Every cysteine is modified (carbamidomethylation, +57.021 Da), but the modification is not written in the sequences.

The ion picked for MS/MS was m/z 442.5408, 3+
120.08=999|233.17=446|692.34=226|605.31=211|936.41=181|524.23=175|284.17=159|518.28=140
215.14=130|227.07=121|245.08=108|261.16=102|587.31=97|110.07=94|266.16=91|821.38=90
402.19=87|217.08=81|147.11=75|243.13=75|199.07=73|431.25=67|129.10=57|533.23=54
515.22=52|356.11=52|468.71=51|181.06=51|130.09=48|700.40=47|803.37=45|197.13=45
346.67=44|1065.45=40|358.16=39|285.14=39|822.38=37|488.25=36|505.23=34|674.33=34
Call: FLEDESSSFHK
Confidence: 99%
Precursor mass error: +5.3 ppm
Protein match: Plasma alpha-L-fucosidase (FUCA2, Q9BTY2)
Protein positions: 191-201
Measured neutral mass: 1324.601 Da
Stretches of unproven order: F1-L2
Marked peaks: {"imm F": 120.08, "a2": 233.17, "y6": 692.34, "y5": 605.31, "y8": 936.41, "y9-H2O++": 524.23, "y2": 284.17, "y4": 518.28, "int(LE-CO)": 215.14, "int(ED-H2O)": 227.07, "int(ED)": 245.08, "b2": 261.16, "imm H": 110.07, "y2-H2O": 266.16, "y7": 821.38, "y7-H2O++": 402.19, "int(ES)": 217.08, "y1": 147.11, "int(LE)": 243.13, "int(ES-H2O)": 199.07, "y3": 431.25, "y1-H2O": 129.10, "y9++": 533.23, "y8++": 468.71, "y1-NH3": 130.09, "y7-H2O": 803.37, "y6++": 346.67, "y9": 1065.45, "int(LED)": 358.16, "int(FH)": 285.14, "b4": 505.23, "y6-H2O": 674.33}

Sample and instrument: Sample origin: Homo sapiens. MS2 fragmentation method: HCD.